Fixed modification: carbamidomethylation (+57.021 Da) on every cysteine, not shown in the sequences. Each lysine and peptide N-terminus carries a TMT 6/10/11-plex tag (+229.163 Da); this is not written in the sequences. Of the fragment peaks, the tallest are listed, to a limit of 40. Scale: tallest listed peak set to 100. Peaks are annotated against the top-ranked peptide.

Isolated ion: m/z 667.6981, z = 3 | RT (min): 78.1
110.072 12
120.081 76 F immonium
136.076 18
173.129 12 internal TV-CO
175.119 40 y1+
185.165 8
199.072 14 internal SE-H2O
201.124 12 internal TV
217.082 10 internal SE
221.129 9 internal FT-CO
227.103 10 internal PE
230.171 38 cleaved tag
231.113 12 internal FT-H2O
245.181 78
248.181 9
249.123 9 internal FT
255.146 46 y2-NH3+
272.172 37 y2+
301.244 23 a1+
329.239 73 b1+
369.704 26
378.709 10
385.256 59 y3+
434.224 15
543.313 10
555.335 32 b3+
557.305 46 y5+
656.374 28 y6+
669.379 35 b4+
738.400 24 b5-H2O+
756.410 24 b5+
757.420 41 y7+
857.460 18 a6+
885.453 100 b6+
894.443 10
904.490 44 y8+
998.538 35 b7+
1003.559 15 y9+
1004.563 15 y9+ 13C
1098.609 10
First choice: VPENSELVFTVGDIPR
Conf.: 0.99
Lower-ranked matches: none
PTMs: only the fixed ones; Elemental formula: C87[13C]4H146N21[15N]O28; Monoisotopic mass: 2000.0781 Da; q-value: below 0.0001; Observed mass: 2000.072 Da; Stretches of unproven order: P2-E3, G12-D13

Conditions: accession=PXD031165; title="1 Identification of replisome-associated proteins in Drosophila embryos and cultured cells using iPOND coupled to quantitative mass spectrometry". The origin of the sample is Drosophila melanogaster. Conditions of this sample: extract: iPOND streptavidin pull-down of EdU-labelled nascent chromatin; multiplexed conditions: EdU pulse and thymidine chase replicates. Enzyme: trypsin. Fragmentation = HCD.